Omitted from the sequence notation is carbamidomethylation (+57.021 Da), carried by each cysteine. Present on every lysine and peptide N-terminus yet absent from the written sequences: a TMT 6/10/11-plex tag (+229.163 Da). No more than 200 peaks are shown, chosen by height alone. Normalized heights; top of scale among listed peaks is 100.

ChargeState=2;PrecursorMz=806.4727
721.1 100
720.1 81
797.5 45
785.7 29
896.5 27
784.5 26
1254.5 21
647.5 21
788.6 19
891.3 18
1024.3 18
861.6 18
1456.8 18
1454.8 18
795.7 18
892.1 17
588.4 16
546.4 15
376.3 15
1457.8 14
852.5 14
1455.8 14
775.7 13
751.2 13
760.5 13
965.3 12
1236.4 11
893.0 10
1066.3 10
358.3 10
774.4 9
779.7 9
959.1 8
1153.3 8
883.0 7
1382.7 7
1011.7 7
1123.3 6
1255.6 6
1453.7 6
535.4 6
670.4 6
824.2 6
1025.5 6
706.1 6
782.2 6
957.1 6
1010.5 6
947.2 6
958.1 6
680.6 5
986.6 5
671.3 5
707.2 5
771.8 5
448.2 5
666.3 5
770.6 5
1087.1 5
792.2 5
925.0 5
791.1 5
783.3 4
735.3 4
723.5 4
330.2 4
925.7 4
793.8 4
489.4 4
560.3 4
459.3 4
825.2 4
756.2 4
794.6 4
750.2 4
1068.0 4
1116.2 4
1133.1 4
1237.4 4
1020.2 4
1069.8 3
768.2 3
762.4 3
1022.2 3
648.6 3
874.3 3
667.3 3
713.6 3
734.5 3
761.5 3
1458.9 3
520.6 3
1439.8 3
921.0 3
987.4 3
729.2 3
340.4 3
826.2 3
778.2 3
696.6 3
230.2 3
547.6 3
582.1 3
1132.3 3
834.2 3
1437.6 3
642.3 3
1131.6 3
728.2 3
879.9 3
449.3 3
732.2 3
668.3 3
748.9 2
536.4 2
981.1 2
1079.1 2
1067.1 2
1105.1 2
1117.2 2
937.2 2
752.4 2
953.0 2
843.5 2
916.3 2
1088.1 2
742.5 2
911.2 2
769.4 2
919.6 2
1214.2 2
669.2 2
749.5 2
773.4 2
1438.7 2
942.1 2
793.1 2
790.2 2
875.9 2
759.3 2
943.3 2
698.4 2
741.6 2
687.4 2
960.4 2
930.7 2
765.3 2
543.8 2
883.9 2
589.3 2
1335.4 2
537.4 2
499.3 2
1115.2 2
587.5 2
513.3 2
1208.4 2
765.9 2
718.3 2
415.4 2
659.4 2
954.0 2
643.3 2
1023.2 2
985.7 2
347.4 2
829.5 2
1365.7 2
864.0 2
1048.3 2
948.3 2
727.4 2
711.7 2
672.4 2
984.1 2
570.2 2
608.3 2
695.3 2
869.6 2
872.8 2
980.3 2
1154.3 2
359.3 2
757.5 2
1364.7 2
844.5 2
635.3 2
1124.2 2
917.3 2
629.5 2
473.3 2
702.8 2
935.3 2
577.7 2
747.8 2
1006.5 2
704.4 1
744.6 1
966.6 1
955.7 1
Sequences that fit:
* QTEYTLTGLK [0.99]
Chemical formula: C67[13C]8H124N14[15N]2O22
Cleavages seen: 9 of 9
Protein: Fibronectin type III and SPRY domain-containing protein 1 (FSD1, Q9BTV5)
Protein positions: 227-236
Organism: Homo sapiens
Residues the ladder does not order: none
Peak labels:
* 330.2 = a1
* 358.3 = b1
* 359.3 = b1+i
* 376.3 = y1
* 459.3 = b2
* 489.4 = y2
* 546.4 = y3
* 547.6 = y3+i
* 560.3 = a3
* 588.4 = b3
* 589.3 = b3+i
* 647.5 = y4
* 648.6 = y4+i
* 742.5 = y5-18
* 760.5 = y5
* 761.5 = y5+i
* 797.5 = precursor-18^2
* 852.5 = b5
* 861.6 = y6

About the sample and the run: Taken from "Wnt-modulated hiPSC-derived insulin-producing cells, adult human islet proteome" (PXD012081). In terms of species, the sample is from Homo sapiens. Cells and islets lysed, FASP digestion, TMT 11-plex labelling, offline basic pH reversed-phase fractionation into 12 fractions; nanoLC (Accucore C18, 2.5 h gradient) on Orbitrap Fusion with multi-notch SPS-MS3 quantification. The digesting enzyme was trypsin. The measurements used Orbitrap Fusion as the mass spectrometer and CID for fragmentation. The fragment scans are low resolution (about ±0.5 m/z).